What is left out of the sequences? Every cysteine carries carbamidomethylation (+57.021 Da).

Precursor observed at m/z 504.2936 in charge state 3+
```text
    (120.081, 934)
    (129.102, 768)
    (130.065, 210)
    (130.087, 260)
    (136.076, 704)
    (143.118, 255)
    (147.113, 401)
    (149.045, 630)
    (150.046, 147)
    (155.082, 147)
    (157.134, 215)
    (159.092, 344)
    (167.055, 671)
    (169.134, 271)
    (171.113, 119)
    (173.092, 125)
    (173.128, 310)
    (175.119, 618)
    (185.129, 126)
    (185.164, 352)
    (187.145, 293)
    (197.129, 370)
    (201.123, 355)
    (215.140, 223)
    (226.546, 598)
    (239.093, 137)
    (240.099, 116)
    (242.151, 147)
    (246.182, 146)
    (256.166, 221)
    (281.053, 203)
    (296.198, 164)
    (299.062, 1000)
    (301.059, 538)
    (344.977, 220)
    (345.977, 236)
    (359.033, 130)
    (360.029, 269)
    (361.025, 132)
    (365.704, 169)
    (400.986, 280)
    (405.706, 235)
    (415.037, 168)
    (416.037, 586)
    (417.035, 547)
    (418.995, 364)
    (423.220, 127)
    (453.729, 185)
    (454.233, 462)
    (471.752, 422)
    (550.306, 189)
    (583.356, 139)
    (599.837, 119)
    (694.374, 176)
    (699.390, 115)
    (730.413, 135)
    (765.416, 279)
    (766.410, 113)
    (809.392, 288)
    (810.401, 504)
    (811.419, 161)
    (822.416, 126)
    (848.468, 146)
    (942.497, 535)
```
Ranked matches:
1. ITVVGVPDKVGEAAR (90%)
Modified residues: none
Elemental formula: C66H115N19O21
Theoretical neutral mass: 1509.8515 Da
Error: +4.9 ppm
Backbone bonds with an ion: 6 of 14
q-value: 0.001
Measured neutral mass: 1509.859 Da
Stretches of unproven order: V3-V6, K9-A14
Peak assignments: 175.119 is y1 | 942.497 is y9 | 471.752 is y9++ | 197.129 is b2-H2O | 187.145 is a2 | 215.140 is b2 | 296.198 is b3-H2O | 730.413 is y7 | 423.220 is y8++ | 699.390 is y14++

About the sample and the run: Conditions of this sample: material: tomb wall material. Protein digestion was performed with trypsin. What were the spectra measured on? Orbitrap Exploris 480.